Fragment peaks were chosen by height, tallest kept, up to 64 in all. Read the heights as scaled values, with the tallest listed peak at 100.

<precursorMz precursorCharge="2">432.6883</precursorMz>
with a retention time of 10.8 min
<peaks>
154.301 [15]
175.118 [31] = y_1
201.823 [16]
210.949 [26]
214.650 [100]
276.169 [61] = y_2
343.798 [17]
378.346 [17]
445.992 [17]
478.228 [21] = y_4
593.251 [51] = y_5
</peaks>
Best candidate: GDVDSDTR, probability 99%
Mods: none | Molecular formula: C32H53N11O17 | Calculated monoisotopic mass: 863.3621 Da | Error: -0.0 ppm | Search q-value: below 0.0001 | From protein: ATP synthase subunit alpha (atpA, P9WPU7) | Residues: 122-129 | Precursor neutral mass: 863.362 Da

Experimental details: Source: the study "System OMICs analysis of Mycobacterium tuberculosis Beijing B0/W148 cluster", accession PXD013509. Material from Mycobacterium tuberculosis was analysed. Sample conditions: material: cells; medium: Middlebrook 7H9 with OADC; extract: whole-cell lysate, in-gel trypsin digest. Protease: trypsin. The peptides were measured on Q Exactive.